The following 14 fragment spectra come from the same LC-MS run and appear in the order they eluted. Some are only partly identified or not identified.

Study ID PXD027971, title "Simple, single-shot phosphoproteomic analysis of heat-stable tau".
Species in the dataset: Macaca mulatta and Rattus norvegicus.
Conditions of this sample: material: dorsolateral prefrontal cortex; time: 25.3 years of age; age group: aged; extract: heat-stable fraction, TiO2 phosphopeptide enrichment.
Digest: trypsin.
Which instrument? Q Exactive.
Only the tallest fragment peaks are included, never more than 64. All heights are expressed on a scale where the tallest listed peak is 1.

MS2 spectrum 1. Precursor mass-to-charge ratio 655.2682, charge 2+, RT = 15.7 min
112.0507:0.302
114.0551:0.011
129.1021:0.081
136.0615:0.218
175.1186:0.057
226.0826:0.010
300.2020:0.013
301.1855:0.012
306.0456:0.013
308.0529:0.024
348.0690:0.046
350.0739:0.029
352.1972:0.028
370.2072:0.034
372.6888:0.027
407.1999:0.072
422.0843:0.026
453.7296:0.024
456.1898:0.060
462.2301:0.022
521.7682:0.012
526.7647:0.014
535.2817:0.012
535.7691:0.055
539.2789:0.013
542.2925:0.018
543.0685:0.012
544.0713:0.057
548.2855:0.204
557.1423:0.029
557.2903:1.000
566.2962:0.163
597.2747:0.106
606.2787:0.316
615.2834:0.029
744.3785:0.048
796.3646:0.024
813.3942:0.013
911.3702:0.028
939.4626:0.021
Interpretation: ATKS[+79.9663]GS[+79.9663]RGTER
Chance of being right: 85%
PTMs: phosphorylation on S4 and phosphorylation on S6; Formula: C44H82N18O24P2; Calculated monoisotopic mass: 1308.5225 Da; Mass error: -0.5 ppm; Neutral mass: 1308.522 Da; Order taken from the database: A1-K3, S4-R7, G8-E10
Ion assignments:
y1 175.1186
b3 301.1855
b4-H3PO4 370.2072
y7-H3PO4++ 372.6888
y8-H3PO4++ 456.1898
y4 462.2301
p-H3PO4++ 606.2787
y7-H3PO4 744.3785
y8-H3PO4 911.3702

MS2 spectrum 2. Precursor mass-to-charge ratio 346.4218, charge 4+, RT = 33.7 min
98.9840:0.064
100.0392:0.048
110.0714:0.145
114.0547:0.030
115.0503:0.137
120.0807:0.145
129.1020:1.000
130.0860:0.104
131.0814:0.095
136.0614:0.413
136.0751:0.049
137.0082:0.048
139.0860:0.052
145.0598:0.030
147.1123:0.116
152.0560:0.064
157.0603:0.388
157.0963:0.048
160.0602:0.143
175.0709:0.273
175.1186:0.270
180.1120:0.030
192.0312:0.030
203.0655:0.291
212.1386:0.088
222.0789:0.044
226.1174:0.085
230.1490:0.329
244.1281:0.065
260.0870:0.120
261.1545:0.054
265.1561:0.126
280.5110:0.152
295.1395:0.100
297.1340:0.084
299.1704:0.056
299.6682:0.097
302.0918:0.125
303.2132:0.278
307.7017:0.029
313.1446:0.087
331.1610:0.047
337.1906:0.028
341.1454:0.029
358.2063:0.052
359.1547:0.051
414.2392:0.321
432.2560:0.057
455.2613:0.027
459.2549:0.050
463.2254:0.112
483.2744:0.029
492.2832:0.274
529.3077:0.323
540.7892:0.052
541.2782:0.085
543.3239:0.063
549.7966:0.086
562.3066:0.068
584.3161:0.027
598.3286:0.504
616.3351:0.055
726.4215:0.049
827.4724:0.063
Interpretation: VSDGVTKS[+79.9663]PEKR
Chance of being right: 98%
PTMs: phosphorylation on S8; Formula: C54H96N17O23P; Calculated monoisotopic mass: 1381.6603 Da; Mass error: -1.6 ppm; Neutral mass: 1381.658 Da; Order taken from the database: V1-D3, T6-S8
Ion assignments:
y1 175.1186
internal SDG 260.0870
y4++ 265.1561
y5-H3PO4++ 299.6682
y2 303.2132
a4 331.1610
b4-H2O 341.1454
b4 359.1547
y3 432.2560
y7++ 463.2254
y9-H3PO4++ 492.2832
y4 529.3077
y9++ 541.2782
y10-H3PO4++ 549.7966
y5-H3PO4 598.3286
y6-H3PO4 726.4215
y7-H3PO4 827.4724

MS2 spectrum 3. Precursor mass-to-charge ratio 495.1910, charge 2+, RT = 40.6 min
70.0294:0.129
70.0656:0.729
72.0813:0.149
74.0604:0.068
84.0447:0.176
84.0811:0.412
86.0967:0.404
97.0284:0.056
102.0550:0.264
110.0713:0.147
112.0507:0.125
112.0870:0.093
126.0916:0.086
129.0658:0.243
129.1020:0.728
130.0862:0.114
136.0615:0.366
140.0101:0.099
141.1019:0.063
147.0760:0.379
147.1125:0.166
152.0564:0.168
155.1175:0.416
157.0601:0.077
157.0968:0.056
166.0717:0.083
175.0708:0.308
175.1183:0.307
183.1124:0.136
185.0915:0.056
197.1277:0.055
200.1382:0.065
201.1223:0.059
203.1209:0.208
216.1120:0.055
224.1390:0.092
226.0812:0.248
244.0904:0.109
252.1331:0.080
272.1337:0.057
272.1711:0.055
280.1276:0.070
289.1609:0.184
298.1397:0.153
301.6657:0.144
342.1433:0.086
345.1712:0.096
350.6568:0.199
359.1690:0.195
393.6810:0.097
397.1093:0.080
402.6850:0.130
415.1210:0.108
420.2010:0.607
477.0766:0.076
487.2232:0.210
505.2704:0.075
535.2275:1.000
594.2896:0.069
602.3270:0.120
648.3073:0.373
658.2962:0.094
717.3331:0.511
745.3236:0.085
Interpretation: SSS[+79.9663]LDMNR
Chance of being right: 99%
PTMs: phosphorylation on S3; Formula: C34H61N12O18PS; Calculated monoisotopic mass: 988.3685 Da; Mass error: -1.1 ppm; Neutral mass: 988.367 Da; Order taken from the database: none
Ion assignments:
immonium L/I 86.0967
immonium R-NH3 112.0870
a2 147.0760
b2-H2O 157.0601
b2 175.0708
y1 175.1183
b3-H3PO4 244.0904
y2-NH3 272.1337
y2 289.1609
y6-H3PO4++ 359.1690
y7-H3PO4++ 402.6850
y3 420.2010
y4 535.2275
y5 648.3073
y6-H3PO4 717.3331

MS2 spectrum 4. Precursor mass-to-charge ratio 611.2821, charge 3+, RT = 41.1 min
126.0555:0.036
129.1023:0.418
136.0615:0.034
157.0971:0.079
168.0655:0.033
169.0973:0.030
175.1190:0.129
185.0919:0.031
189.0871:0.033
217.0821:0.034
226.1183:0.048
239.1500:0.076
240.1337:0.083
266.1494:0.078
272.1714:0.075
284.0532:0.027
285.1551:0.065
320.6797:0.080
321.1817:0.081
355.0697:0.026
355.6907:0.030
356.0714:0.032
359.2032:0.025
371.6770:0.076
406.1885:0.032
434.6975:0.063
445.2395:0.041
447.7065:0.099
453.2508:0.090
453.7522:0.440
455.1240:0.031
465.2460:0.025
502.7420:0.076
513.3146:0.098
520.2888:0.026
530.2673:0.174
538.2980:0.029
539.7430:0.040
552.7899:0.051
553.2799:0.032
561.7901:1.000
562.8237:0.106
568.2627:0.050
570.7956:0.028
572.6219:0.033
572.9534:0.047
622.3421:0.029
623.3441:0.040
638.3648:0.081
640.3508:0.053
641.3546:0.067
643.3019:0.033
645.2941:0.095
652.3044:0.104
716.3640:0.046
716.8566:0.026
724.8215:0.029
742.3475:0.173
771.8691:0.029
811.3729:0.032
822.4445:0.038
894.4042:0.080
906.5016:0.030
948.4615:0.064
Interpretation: GVQKPAGPSTS[+79.9663]PDGNSPR
Chance of being right: 95%
PTMs: phosphorylation on S11; Formula: C72H119N24O30P; Calculated monoisotopic mass: 1830.8262 Da; Mass error: -0.9 ppm; Neutral mass: 1830.824 Da; Order taken from the database: G1-V2, K4-G7, P8-S9, T10-S11, G14-N15
Ion assignments:
a2 129.1023
b2 157.0971
y1 175.1190
internal PAG 226.1183
y2 272.1714
b3 285.1551
y3 359.2032
y7++ 371.6770
y8-H3PO4++ 406.1885
y5 530.2673
b7 638.3648
y6 645.2941
y7 742.3475
y8-H3PO4 811.3729
b9 822.4445

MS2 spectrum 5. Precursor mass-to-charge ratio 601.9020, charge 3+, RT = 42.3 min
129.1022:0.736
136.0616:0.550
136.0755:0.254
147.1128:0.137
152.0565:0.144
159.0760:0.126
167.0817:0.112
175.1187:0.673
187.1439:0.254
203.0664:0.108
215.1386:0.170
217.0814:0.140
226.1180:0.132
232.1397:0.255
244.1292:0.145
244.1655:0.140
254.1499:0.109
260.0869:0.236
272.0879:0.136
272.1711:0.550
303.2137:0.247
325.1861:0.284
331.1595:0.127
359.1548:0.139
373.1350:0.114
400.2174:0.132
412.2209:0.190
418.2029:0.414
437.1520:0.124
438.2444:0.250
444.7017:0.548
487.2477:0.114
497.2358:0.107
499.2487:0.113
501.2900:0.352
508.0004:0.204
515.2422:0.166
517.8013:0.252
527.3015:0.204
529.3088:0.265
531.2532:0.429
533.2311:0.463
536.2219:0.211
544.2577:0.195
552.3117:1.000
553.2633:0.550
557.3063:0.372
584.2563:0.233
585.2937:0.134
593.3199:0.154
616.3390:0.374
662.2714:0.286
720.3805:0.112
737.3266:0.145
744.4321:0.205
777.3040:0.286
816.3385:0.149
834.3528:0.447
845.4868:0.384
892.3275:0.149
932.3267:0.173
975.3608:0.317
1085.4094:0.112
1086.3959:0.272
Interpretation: ITDSSVQT[+79.9663]DDEDGEGR
Chance of being right: 70%
Other possibilities: ITDSS[+79.9663]VQTDDEDGEGR (confidence 20%); ITDS[+79.9663]SVQTDDEDGEGR (confidence 10%)
Too few site-determining ions to place the modification firmly.
Neutral mass: 1802.684 Da
Ion assignments for the leading candidate:
y1 175.1187
a2 187.1439
b2 215.1386
y2 232.1397
y4 418.2029
y5 533.2311
y6 662.2714
y7 777.3040
y8 892.3275
y9-H3PO4 975.3608

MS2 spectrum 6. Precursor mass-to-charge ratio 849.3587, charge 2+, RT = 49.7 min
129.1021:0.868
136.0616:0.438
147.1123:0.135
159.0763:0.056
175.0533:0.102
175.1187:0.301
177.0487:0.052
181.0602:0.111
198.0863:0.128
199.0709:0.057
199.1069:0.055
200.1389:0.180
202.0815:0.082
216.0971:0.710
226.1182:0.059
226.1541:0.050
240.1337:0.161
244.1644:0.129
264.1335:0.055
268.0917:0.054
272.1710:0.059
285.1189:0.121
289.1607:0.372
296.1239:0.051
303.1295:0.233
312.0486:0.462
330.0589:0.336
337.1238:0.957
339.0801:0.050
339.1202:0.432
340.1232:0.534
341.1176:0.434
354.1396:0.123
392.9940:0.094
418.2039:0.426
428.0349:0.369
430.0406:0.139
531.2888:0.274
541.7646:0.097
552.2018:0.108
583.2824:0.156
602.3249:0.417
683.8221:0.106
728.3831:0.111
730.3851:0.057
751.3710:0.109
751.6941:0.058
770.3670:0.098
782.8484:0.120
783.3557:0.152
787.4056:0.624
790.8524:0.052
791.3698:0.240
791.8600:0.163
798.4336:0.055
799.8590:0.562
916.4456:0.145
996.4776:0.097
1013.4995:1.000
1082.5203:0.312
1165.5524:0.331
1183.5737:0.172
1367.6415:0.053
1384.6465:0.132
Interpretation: SQSNTS[+79.9663]PEGQALENR
Chance of being right: 99%
PTMs: phosphorylation on S6; Formula: C63H105N22O31P; Calculated monoisotopic mass: 1696.7054 Da; Mass error: -1.5 ppm; Neutral mass: 1696.703 Da; Order taken from the database: S1-Q2, N4-S6
Ion assignments:
y1 175.1187
b2-H2O 198.0863
b2-NH3 199.0709
b2 216.0971
b3-H2O 285.1189
y2 289.1607
b3 303.1295
y3 418.2039
y4 531.2888
y10-H3PO4++ 541.7646
y5 602.3249
y6 730.3851
y7 787.4056
y8 916.4456
y9-NH3 996.4776
y9 1013.4995
y10-H3PO4 1082.5203
y11-H3PO4 1183.5737
y13-H3PO4 1384.6465

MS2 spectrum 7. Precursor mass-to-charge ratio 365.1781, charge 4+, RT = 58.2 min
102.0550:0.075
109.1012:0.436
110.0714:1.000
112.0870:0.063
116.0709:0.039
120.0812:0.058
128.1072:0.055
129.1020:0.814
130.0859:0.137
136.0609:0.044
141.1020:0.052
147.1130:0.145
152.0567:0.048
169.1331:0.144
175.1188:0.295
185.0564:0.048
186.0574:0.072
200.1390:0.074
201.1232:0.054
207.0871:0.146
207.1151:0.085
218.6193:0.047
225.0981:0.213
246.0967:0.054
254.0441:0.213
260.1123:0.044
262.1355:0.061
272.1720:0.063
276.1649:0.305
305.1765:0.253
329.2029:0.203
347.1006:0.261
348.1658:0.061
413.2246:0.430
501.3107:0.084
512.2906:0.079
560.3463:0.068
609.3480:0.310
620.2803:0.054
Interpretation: HSTKS[+79.9663]DLPVHTR
Chance of being right: 60%
Other possibilities: HST[+79.9663]KSDLPVHTR (confidence 30%); HS[+79.9663]TKSDLPVHTR (confidence 10%)
Too few site-determining ions to place the modification firmly.
Neutral mass: 1456.683 Da
Ion assignments for the leading candidate:
immonium H 110.0714
immonium R-NH3 112.0870
y1 175.1188
b2-H2O 207.0871
y3++ 207.1151
b4-H2O++ 218.6193
b2 225.0981
b6+++ 246.0967
b5-H3PO4++ 262.1355
y2 276.1649
y5++ 305.1765
y3 413.2246
y4 512.2906
y5 609.3480

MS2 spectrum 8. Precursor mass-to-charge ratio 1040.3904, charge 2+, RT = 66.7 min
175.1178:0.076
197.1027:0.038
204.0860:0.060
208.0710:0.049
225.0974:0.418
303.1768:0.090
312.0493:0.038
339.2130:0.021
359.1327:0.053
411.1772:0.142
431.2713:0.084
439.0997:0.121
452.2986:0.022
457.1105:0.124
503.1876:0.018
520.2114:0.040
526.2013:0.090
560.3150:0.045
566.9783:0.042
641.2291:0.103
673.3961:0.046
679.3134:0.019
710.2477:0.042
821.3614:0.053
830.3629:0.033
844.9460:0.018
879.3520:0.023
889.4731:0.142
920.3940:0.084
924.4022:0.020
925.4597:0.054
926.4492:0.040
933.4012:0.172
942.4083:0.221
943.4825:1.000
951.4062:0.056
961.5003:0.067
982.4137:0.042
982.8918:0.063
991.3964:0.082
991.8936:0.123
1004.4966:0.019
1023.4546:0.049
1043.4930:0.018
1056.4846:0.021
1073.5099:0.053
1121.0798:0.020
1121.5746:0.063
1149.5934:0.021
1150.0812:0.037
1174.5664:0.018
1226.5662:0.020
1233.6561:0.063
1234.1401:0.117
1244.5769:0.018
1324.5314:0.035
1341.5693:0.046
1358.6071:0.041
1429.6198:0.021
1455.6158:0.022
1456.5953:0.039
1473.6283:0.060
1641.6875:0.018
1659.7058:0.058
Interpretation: SHWDDS[+79.9663]TS[+79.9663]DSELEKGAR
Chance of being right: 90%
Other possibilities: SHWDDS[+79.9663]T[+79.9663]SDSELEKGAR (confidence 5%)
Too few site-determining ions to place the modification firmly.
PTMs: phosphorylation on S6 and phosphorylation on S8; Formula: C78H120N24O39P2; Calculated monoisotopic mass: 2078.7620 Da; Mass error: +2.1 ppm; Neutral mass: 2078.766 Da; Order taken from the database: S1-H2, S6-S8, S10-E11, G15-A16
Ion assignments for the leading candidate:
y1 175.1178
a2 197.1027
b2 225.0974
y3 303.1768
b3 411.1772
y4 431.2713
b4 526.2013
y5 560.3150
b5 641.2291
y6 673.3961
b6-H3PO4 710.2477
y15-H3PO4++ 879.3520
y8 889.4731
p-H3PO4++ 991.3964
p-H3PO4++ isotope 991.8936
y9 1004.4966
y10-H3PO4 1073.5099
y11-H3PO4 1174.5664
y12-H3PO4 1341.5693
y13-H3PO4 1456.5953

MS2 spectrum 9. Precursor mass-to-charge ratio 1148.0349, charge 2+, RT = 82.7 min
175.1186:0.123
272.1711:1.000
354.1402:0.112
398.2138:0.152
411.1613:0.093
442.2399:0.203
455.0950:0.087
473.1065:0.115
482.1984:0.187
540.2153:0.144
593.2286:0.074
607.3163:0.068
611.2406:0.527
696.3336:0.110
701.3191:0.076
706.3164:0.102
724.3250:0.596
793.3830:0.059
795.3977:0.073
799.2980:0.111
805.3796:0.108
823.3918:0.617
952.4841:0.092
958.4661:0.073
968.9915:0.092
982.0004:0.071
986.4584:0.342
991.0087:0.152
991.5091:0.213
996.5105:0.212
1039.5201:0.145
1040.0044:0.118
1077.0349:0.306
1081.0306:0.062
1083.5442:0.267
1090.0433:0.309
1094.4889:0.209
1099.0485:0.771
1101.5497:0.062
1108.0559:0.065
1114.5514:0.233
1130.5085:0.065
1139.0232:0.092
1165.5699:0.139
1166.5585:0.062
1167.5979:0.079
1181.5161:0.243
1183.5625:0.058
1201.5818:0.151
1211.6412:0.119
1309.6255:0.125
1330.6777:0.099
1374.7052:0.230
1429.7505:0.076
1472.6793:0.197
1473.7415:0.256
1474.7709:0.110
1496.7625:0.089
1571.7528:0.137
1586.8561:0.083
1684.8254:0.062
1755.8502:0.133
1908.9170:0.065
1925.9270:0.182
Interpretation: TDHGAEIVYKSPVVSGDTS[+79.9663]PR
Chance of being right: 98%
PTMs: phosphorylation on S19; Formula: C95H152N27O37P; Calculated monoisotopic mass: 2294.0580 Da; Mass error: -1.2 ppm; Neutral mass: 2294.055 Da; Order taken from the database: T1-D2, P12-V14, S15-D17, T18-S19
Ion assignments:
y1 175.1186
y2 272.1711
b3 354.1402
b4 411.1613
y4-H3PO4 442.2399
b5 482.1984
y4 540.2153
b6-H2O 593.2286
b6 611.2406
a7 696.3336
y7-H3PO4 701.3191
b7-H2O 706.3164
b7 724.3250
a8 795.3977
y7 799.2980
b8-H2O 805.3796
b8 823.3918
a9 958.4661
b9 986.4584
y19-H3PO4++ 991.0087
y19-H3PO4++ isotope 991.5091
y10-H3PO4 996.5105
y19++ 1040.0044
y11-H3PO4 1083.5442
y10 1094.4889
p-H3PO4++ 1099.0485
b10 1114.5514
p-H2O++ 1139.0232
y11 1181.5161
b11-H2O 1183.5625
b11 1201.5818
y12-H3PO4 1211.6412
y13-H3PO4 1374.7052
y13 1472.6793
b14 1496.7625
y14 1571.7528
y15-H3PO4 1586.8561
y15 1684.8254
b17 1755.8502
b19-H3PO4 1925.9270

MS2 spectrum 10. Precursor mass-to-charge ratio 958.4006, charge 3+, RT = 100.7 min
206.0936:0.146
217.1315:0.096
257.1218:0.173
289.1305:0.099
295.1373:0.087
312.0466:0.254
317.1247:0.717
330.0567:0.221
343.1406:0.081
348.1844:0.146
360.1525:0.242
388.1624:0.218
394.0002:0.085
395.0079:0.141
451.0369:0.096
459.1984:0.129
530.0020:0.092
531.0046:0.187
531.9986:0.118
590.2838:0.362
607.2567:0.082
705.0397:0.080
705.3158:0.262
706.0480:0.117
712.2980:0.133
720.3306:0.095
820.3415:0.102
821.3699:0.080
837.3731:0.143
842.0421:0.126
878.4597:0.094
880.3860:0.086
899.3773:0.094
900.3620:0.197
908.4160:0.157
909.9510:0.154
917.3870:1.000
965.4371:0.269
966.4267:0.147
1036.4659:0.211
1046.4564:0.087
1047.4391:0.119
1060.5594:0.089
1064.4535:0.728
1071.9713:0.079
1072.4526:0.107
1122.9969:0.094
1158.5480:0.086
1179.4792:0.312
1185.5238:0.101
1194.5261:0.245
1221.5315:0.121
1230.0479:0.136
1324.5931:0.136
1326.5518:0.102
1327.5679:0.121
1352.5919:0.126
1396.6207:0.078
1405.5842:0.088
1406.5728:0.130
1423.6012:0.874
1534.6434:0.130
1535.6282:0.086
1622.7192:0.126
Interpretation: MGQAGSTIS[+79.9663]NSHAQPFDFPDDNQNSK
Chance of being right: 65%
Other possibilities: MGQAGSTISNS[+79.9663]HAQPFDFPDDNQNSK (confidence 25%); MGQAGS[+79.9663]TISNSHAQPFDFPDDNQNSK (confidence 5%); MGQAGST[+79.9663]ISNSHAQPFDFPDDNQNSK (confidence 5%)
Too few site-determining ions to place the modification firmly.
Neutral mass: 2872.180 Da
Ion assignments for the leading candidate:
internal GQA 257.1218
a3 289.1305
b3 317.1247
y3 348.1844
internal PFD 360.1525
b4 388.1624
y8++ 459.1984
y5 590.2838
y6 705.3158
y12++ 712.2980
y7 820.3415
y15++ 880.3860
y8-H2O 899.3773
y8-NH3 900.3620
y8 917.3870
y9-H2O 1046.4564
y9-NH3 1047.4391
y9 1064.4535
y19-H3PO4++ 1071.9713
y10 1179.4792
y22-H3PO4++ 1194.5261
y23-H3PO4++ 1230.0479
y11 1326.5518
b14-H3PO4 1352.5919
y12-H2O 1405.5842
y12-NH3 1406.5728
y12 1423.6012
y13-NH3 1534.6434

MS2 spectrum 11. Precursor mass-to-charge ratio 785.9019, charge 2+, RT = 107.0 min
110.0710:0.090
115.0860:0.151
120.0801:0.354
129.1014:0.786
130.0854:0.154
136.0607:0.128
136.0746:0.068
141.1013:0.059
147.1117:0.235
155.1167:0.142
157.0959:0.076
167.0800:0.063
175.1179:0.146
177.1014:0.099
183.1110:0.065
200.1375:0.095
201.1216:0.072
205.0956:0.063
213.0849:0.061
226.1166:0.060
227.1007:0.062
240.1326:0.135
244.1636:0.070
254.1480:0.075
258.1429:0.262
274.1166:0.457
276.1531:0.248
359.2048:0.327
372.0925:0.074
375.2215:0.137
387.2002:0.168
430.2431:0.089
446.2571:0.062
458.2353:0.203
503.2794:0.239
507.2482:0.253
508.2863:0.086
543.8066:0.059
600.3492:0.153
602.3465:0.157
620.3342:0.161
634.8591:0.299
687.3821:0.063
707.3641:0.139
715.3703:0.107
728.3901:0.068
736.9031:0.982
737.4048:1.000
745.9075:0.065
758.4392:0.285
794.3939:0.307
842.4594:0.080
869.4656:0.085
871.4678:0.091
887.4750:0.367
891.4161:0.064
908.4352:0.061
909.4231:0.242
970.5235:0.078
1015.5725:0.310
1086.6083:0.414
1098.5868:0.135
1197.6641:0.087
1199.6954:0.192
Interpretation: GFS[+79.9663]IAKEGVVGAVEK
Chance of being right: 99%
PTMs: phosphorylation on S3; Formula: C67H112N17O24P; Calculated monoisotopic mass: 1569.7804 Da; Mass error: +5.6 ppm; Neutral mass: 1569.789 Da; Order taken from the database: G1-F2, G8-V9
Ion assignments:
immonium F 120.0801
y1-H2O 129.1014
y1-NH3 130.0854
y1 147.1117
internal GV 157.0959
a2 177.1014
internal AK 200.1375
b2 205.0956
y2-H2O 258.1429
b3-H3PO4 274.1166
y2 276.1531
b3 372.0925
y3 375.2215
b4-H3PO4 387.2002
y4 446.2571
b5-H3PO4 458.2353
y5 503.2794
y10++ 508.2863
y11++ 543.8066
y12++ 600.3492
y6 602.3465
y13-H3PO4++ 634.8591
b7-H3PO4 715.3703
p-H3PO4++ 736.9031
p-H3PO4++ isotope 737.4048
y8 758.4392
y9-H2O 869.4656
b9-H3PO4 871.4678
y9 887.4750
b10-H3PO4 970.5235
y10 1015.5725
y11 1086.6083
b12-H3PO4 1098.5868
b13-H3PO4 1197.6641
y12 1199.6954

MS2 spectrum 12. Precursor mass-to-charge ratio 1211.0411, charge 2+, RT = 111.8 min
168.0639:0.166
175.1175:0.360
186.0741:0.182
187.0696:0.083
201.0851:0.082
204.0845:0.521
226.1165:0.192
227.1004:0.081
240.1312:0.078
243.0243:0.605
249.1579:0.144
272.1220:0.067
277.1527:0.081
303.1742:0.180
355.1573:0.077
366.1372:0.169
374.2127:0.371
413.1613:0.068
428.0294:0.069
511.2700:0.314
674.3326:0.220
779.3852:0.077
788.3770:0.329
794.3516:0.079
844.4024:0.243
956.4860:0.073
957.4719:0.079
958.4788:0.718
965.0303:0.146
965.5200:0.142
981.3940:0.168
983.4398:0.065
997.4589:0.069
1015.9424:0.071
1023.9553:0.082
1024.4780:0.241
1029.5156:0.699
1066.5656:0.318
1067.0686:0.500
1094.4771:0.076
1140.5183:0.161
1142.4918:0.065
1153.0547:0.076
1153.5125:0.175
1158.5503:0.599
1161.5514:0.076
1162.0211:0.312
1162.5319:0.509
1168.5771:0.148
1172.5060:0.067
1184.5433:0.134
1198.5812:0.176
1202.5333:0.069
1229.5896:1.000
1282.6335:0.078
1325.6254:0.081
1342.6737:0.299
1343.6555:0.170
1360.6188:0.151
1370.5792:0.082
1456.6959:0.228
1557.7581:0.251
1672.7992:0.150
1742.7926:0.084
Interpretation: LYS[+79.9663]SMSDTNLAEAGLNYHAQR
Chance of being right: 55%
Other possibilities: LYSS[+79.9663]MSDTNLAEAGLNYHAQR (confidence 25%); LYSSMS[+79.9663]DTNLAEAGLNYHAQR (confidence 10%)
Too few site-determining ions to place the modification firmly.
Neutral mass: 2420.068 Da
Ion assignments for the leading candidate:
y1 175.1175
internal AE 201.0851
a2 249.1579
internal AEA 272.1220
b2 277.1527
y2 303.1742
y3 374.2127
y4 511.2700
y5 674.3326
y14++ 779.3852
y6 788.3770
y8 958.4788
b9-H3PO4 981.3940
y19-H3PO4++ 1023.9553
y9 1029.5156
b10-H3PO4 1094.4771
y10 1158.5503
p-H3PO4++ 1162.0211
p-H3PO4++ isotope 1162.5319
y11 1229.5896
y12 1342.6737
y14 1557.7581
y15 1672.7992
y16-NH3 1742.7926

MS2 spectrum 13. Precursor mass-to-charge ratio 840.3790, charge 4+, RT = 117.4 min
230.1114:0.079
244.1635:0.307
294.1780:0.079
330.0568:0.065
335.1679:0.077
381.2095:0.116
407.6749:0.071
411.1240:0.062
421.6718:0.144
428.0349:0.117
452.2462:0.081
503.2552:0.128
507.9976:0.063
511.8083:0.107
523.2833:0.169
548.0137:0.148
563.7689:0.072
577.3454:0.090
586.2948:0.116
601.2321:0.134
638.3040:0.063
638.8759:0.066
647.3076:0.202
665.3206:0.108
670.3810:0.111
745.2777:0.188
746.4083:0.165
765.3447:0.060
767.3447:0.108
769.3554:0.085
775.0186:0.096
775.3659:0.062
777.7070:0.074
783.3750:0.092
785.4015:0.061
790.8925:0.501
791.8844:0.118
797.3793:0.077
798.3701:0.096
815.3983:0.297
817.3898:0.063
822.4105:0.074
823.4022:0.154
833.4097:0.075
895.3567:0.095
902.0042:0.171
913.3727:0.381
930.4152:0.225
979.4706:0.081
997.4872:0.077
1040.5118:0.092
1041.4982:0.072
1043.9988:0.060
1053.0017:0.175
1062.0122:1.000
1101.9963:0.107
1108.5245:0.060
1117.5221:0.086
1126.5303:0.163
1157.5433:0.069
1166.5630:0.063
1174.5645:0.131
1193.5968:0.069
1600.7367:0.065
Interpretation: TQT[+79.9663]PPAS[+79.9663]PAPQPTEERLPSSPVYEDAASFK
Chance of being right: 60%
Other possibilities: TQT[+79.9663]PPASPAPQPTEERLPSS[+79.9663]PVYEDAASFK (confidence 15%)
Too few site-determining ions to place the modification firmly.
Neutral mass: 3357.487 Da
Ion assignments for the leading candidate:
b2 230.1114
y2 294.1780
y3 381.2095
b3 411.1240
y4 452.2462
y5 523.2833
y10++ 563.7689
internal PPAS[+79.9663]PA 601.2321
y6 638.3040
b7-H3PO4 745.2777
y7 767.3447
y21+++ 783.3750
b9-H3PO4 913.3727
y8 930.4152
y19-H2O++ 1053.0017
y19++ 1062.0122
y10-H2O 1108.5245
y20-NH3++ 1117.5221
y10 1126.5303
y21++ 1174.5645

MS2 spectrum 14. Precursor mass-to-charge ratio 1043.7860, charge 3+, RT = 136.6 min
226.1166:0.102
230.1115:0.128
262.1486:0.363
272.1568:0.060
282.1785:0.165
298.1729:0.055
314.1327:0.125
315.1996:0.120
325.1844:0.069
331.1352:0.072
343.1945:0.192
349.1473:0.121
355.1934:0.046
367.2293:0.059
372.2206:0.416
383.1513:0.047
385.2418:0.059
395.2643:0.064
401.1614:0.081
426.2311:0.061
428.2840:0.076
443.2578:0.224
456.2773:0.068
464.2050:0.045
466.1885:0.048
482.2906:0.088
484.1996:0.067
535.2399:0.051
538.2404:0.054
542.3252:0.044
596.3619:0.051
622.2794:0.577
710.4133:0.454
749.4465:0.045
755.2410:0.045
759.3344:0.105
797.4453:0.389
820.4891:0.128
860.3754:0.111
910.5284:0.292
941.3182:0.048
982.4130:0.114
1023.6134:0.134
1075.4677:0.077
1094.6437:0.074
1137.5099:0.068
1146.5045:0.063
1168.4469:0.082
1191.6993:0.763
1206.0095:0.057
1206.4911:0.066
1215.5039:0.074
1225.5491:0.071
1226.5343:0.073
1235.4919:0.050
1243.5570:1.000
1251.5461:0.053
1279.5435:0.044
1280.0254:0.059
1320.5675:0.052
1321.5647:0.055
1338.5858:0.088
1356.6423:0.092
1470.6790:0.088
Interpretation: ASALLFS[+79.9663]SDEEDQWNIPASQTHSASDSR
Chance of being right: 60%
Other possibilities: ASALLFSS[+79.9663]DEEDQWNIPASQTHSASDSR (confidence 35%)
Too few site-determining ions to place the modification firmly.
Neutral mass: 3128.336 Da
Ion assignments for the leading candidate:
b3 230.1115
y2 262.1486
internal SAL 272.1568
internal IPA 282.1785
a4 315.1996
b4-H2O 325.1844
b4 343.1945
internal SALL 385.2418
a5 428.2840
b5 456.2773
y4 464.2050
y5 535.2399
y10++ 538.2404
y6 622.2794
y7 759.3344
y8 860.3754
y10 1075.4677
y11 1146.5045
y12-H2O 1225.5491
y12-NH3 1226.5343
y12 1243.5570
y13 1356.6423
y14 1470.6790